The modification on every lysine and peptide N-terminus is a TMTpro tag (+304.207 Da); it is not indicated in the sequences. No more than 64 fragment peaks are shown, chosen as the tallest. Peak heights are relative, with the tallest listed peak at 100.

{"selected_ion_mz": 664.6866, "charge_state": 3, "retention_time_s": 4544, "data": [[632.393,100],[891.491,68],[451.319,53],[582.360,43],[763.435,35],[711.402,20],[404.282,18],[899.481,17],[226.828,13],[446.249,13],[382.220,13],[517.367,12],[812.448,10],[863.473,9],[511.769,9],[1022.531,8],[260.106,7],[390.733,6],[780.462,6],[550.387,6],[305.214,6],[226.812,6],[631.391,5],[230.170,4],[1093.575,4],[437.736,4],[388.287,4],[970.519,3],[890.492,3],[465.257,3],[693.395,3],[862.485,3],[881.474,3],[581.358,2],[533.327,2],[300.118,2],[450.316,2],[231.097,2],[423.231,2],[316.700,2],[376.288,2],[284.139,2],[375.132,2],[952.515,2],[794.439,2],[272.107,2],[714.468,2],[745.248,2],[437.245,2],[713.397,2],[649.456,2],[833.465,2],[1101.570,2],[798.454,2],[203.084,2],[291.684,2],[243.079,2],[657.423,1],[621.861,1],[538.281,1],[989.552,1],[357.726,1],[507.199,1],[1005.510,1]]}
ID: VLDMQMASTEMK (prob. 0.99)
Precursor error: -0.4 ppm; Explained intensity: 74%; Cleavages seen: 11 of 11; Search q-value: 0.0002; Source protein: Adventurous gliding motility protein U (agmU, Q6MMZ1); Organism: Bdellovibrio bacteriovorus; Neutral mass: 1991.038 Da; Stretches of unproven order: none
Peak annotations:
* 451.319 = y1
* 582.360 = y2
* 291.684 = y2++
* 711.402 = y3
* 812.448 = y4
* 899.481 = y5
* 970.519 = y6
* 404.282 = b1
* 517.367 = b2
* 632.393 = b3
* 763.435 = b4
* 891.491 = b5
* 1022.531 = b6
* 1093.575 = b7
* 693.395 = y3-H2O
* 794.439 = y4-H2O
* 881.474 = y5-H2O
* 952.515 = y6-H2O
* 1005.510 = b6-NH3
* 376.288 = a1
* 203.084 = internal MA
* 231.097 = internal TE
* 260.106 = internal MQ
* 375.132 = internal DMQ
* 305.214 = tag ion

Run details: This sample is of Bdellovibrio bacteriovorus HD100 origin. Sample conditions: strain: HD100 and K-12 MG1655; material: cell pellet; genotype: wild type; medium: Ca/HEPES buffer. Digestion protease: trypsin. Data were collected on Orbitrap Fusion Lumos.